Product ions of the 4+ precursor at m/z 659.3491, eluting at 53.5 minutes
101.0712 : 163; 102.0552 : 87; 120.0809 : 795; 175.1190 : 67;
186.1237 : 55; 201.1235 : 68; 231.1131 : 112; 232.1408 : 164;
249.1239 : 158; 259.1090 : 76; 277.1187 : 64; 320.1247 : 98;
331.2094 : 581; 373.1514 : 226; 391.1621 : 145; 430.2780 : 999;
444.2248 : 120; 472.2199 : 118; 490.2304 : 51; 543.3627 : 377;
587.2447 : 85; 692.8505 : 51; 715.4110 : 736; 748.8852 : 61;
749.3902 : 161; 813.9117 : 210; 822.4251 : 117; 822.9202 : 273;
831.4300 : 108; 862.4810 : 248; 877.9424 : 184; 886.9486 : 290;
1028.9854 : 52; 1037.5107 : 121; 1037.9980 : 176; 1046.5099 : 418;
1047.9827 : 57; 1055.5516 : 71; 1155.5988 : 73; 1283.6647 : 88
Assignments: 175.1190 [y1], 232.1408 [y2], 331.2094 [y3], 430.2780 [y4], 543.3627 [y5], 715.4110 [y7], 862.4810 [y8], 277.1187 [b2], 391.1621 [b3], 490.2304 [b4], 822.9202 [b14++], 886.9486 [b15++], 1046.5099 [b18++], 259.1090 [b2-H2O], 373.1514 [b3-H2O], 472.2199 [b4-H2O], 587.2447 [b5-H2O], 692.8505 [b12-H2O++], 749.3902 [b13-H2O++], 813.9117 [b14-H2O++], 877.9424 [b15-H2O++], 1037.9980 [b18-NH3++], 102.0552 [a1], 249.1239 [a2], 320.1247 [int(FGD)], 101.0712 [immonium Q], 120.0809 [immonium F]
Putative peptide: EFNVDLDKVRDALEQFGDIVVGR, probability 99%
Mods: none | Chemical formula: C116H184N32O38 | Theoretical neutral mass: 2633.3449 Da | Error: +8.5 ppm | Share of listed intensity explained: 86% | Cleavages seen: 11 of 22 | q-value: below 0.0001 | Organism: Methanococcus maripaludis | Precursor neutral mass: 2633.367 Da | Residues whose order the peaks leave open: E1-F2, D5-E14, G17-D18

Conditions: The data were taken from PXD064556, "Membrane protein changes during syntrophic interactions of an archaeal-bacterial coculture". The study covers Nitratidesulfovibrio vulgaris str. Hildenborough and Methanococcus maripaludis S2. Enzyme: trypsin. MS instrument: Orbitrap Exploris 480 | fragmentation: HCD.